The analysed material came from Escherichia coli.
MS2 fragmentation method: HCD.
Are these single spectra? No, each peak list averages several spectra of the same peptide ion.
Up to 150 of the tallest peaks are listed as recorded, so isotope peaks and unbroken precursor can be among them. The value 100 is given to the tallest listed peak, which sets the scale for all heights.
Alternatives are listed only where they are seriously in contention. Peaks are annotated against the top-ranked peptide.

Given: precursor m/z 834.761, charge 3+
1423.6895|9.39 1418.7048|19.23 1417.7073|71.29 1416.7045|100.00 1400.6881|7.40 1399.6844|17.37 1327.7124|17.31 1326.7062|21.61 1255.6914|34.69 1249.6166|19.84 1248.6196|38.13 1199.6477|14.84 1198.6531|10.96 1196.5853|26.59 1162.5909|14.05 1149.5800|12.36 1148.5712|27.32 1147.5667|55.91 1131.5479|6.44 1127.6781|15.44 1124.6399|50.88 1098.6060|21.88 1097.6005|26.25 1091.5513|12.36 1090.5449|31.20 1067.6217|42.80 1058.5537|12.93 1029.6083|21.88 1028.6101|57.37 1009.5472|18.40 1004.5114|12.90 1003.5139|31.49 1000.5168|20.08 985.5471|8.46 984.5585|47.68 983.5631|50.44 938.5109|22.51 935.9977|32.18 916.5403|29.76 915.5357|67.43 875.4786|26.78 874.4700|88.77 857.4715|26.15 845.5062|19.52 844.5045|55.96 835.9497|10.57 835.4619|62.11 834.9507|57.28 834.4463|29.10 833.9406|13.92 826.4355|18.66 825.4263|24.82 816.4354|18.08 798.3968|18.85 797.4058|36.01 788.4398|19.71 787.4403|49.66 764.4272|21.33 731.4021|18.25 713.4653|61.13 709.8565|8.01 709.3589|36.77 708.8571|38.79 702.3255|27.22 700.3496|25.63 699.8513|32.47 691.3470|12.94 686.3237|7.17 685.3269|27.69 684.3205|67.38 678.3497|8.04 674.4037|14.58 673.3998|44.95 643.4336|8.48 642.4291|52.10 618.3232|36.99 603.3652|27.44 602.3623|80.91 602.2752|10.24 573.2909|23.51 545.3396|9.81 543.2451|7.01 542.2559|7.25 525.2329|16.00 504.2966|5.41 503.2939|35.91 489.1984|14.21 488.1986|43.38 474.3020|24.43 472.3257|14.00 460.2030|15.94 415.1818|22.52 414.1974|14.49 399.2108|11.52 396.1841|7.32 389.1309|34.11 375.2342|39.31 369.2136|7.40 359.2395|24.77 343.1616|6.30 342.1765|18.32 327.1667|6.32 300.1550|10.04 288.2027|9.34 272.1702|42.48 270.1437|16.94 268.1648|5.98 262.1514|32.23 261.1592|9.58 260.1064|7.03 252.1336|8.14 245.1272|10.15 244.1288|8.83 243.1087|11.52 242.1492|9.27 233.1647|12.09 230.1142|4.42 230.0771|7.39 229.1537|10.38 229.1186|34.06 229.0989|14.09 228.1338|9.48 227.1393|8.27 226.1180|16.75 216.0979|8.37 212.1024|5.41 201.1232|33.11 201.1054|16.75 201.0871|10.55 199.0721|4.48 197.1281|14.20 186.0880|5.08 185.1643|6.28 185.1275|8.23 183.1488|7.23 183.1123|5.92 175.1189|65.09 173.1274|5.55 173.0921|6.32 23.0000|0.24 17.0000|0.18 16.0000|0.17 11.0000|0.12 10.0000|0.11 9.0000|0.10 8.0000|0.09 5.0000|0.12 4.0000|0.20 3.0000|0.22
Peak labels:
y1 +R 175.1189
y2 +S 262.1514
y3 +I 375.2342
y4 +V 474.3020
y5 +A 545.3396
y6 +G 602.3623
y7 +A 673.3998
y8 +N 787.4403
y9 +S 874.4700
y10 +E 1003.5139
y11 +S 1090.5449
y12 +G 1147.5667
y13 +T 1248.6196
y15 +PA 1416.7045
y15++ 708.8571
b4 369.2136
y2-NH3 245.1272
y15-NH3 1399.6844
y15-H2O++ 699.8513
int(ATG-H2O) 212.1024
int(GAV) 228.1338
int(ATG) 230.1142
int(NAG) 243.1087
int(PAT-H2O) 252.1336
int(GCV) 260.1064
int(PAT) 270.1437
int(PATG) 327.1667
int(PMGC) 389.1309
int(IPMG) 399.2108
int(PATGS) 414.1974
int(PMGCV) 488.1986
int(PATGSE) 543.2451
int(PMGCV) isotope 489.1984
y6 isotope 603.3652
y7 isotope 674.4037
y15-H2O++ isotope 700.3496
y15++ isotope 709.3589
y15++ 2nd isotope 709.8565
y8 isotope 788.4398
y9 isotope 875.4786
y10 isotope 1004.5114
y11 isotope 1091.5513
y12 isotope 1148.5712
y12 2nd isotope 1149.5800
y13 isotope 1249.6166
y15-NH3 isotope 1400.6881
y15 isotope 1417.7073
y15 2nd isotope 1418.7048
Best match: SAIPMGCVLTLPATGSESNAGAVISR, probability 0.99
Backbone bonds with an ion: 15 of 25; Source protein: NADPH-dependent aldehyde reductase YqhD (yqhD, Q46856)